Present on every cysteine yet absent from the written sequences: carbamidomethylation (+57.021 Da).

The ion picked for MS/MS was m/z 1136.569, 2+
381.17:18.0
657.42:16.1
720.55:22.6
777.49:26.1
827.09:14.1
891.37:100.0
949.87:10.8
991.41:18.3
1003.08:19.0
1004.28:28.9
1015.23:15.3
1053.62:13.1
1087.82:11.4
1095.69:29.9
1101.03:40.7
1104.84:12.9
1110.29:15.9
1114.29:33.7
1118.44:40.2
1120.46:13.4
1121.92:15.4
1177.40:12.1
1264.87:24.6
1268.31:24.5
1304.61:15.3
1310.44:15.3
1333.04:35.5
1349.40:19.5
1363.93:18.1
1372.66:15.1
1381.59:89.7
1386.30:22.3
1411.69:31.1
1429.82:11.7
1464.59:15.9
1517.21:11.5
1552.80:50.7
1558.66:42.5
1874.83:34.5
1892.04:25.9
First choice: none found
Precursor neutral mass: 2271.123 Da

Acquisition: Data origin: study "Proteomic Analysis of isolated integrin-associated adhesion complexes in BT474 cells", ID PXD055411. Sample: Homo sapiens. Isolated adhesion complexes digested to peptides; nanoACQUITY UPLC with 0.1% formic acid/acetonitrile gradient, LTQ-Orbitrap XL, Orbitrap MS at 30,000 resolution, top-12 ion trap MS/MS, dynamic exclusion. Conditions of this sample: strain: BT474; material: isolated integrin-associated adhesion complexes. The fragment scans are low resolution (about ±0.5 m/z).